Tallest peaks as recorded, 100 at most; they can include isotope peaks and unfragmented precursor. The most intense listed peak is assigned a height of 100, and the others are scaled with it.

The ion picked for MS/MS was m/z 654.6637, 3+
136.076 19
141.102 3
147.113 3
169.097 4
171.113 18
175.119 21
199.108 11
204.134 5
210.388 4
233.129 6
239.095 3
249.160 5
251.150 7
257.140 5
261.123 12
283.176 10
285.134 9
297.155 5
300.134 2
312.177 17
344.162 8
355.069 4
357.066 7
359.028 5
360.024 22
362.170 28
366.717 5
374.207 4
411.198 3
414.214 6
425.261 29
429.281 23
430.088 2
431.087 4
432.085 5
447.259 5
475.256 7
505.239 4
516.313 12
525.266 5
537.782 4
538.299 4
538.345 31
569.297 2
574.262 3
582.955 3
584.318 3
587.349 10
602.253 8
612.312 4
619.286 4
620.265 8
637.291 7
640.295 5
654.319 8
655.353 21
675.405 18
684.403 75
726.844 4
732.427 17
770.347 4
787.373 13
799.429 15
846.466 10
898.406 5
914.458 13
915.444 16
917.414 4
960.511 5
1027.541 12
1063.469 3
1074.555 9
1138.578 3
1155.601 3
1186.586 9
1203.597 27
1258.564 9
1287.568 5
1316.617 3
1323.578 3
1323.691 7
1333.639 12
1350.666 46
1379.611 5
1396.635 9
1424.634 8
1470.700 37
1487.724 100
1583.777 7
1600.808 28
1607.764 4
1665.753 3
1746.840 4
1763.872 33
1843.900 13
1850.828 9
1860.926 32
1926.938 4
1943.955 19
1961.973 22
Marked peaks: 175.119 is y1 +R | 312.177 is y2 +H | 425.261 is y3 +I | 538.345 is y4 +I | 675.405 is y5 +H | 732.427 is y6 +G | 366.717 is y6++ | 846.466 is y7 +N | 960.511 is y8 +N | 1074.555 is y9 +N | 537.782 is y9++ | 1203.597 is y10 +E | 1350.666 is y11 +F | 1487.724 is y12 +H | 1600.808 is y13 +I | 1763.872 is y14 +Y | 1860.926 is y15 +P | 199.108 is b2 +TP | 362.170 is b3 +Y | 475.256 is b4 +I | 612.312 is b5 +H | 1287.568 is b11 | 1424.634 is b12 +H | 1333.639 is y11-NH3 | 1470.700 is y12-NH3 | 1583.777 is y13-NH3 | 1746.840 is y14-NH3 | 1843.900 is y15-NH3 | 344.162 is b3-H2O | 171.113 is a2 | 447.259 is a4 | 584.318 is a5 | 1396.635 is a12 | 1961.973 is precursor | 233.129 is int. PY-CO | 251.150 is int. IH | 257.140 is int. HF-CO | 261.123 is int. PY | 285.134 is int. HF | 374.207 is int. PYI | 414.214 is int. YIH | 787.373 is int. PYIHFE | 136.076 is Imm-Y
Candidate sequences:
1) TPYIHFENNNGHIIHR - 0.99
Modifications: none | Theoretical neutral mass: 1960.9656 Da | Bond coverage: 15 of 15 | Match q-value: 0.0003 | Source protein: Protein-disulfide isomerase (NCAV_1309, A0A2K5AS67) | Observed mass: 1960.969 Da

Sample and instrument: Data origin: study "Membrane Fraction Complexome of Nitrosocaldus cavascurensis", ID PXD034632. The biological material was derived from Candidatus Nitrosocaldus cavascurensis. The study investigates the subunit composition of the archaeal ammonia monooxygenase (AMO) complex using blue-native PAGE complexome profiling of membrane protein complexes. This dataset covers the thermophilic ammonia-oxidizing archaeon Nitrosocaldus cavascurensis, grown as a bioreactor batch culture; selected gel bands from one membrane preparation were analysed by mass spectrometry. Recorded for this sample: material: cell membrane fraction; medium: freshwater medium with 1 mM ammonium chloride and 1 mM pyruvate; setting: bioreactor batch culture at 68 °C, pH 7.0; extract: n-dodecyl-beta-D-maltoside solubilized membrane proteins, blue-native PAGE gel bands. The peptides come from proteins digested with trypsin. MS used: Q Exactive HF. Where isotope peaks gave a fragment's charge, it was converted to its singly charged m/z.